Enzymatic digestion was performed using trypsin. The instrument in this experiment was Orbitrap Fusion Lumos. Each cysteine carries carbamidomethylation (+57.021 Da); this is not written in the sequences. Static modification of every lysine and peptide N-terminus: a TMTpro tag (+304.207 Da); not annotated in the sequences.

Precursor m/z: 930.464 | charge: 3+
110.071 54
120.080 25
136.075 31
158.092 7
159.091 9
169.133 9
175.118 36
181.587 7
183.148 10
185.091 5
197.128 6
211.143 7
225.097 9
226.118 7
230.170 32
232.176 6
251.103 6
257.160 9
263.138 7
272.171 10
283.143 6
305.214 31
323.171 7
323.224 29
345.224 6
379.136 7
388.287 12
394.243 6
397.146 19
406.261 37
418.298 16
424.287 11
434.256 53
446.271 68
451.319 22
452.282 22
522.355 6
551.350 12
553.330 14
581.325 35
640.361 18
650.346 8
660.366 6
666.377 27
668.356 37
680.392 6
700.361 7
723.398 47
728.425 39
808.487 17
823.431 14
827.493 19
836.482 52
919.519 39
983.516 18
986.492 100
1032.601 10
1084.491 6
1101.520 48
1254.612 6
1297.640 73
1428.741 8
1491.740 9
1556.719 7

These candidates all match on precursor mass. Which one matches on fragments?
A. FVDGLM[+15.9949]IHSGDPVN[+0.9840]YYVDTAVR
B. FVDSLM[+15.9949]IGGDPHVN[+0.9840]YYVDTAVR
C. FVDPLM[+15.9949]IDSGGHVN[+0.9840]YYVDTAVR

FVDGLM[+15.9949]IHSGDPVN[+0.9840]YYVDTAVR (A). b and y ions matched in the spectrum: 15 for A, 10 for B and 10 for C.

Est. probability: 0.99
Assignments: y1 = 175.118, y3 = 345.224, y4 = 446.271, y6 = 660.366, y7 = 823.431, y8 = 986.492, y9 = 1101.520, y11 = 1297.640, y14 = 1556.719, b1 = 452.282, b2 = 551.350, b3 = 666.377, b4 = 723.398, b5 = 836.482, b6 = 983.516, y1-NH3 = 158.092, y2-NH3 = 257.160, y9-NH3 = 1084.491, b6-CH4SO = 919.519, b7-CH4SO = 1032.601, b11-CH4SO = 1428.741, a1 = 424.287, a5 = 808.487, int(PV-CO) = 169.133, int(PV) = 197.128, int(HS) = 225.097, int(YV) = 263.138, int(HSGD) = 397.146, imm. H = 110.071, imm. F = 120.080, imm. Y = 136.075, tag ion = 305.214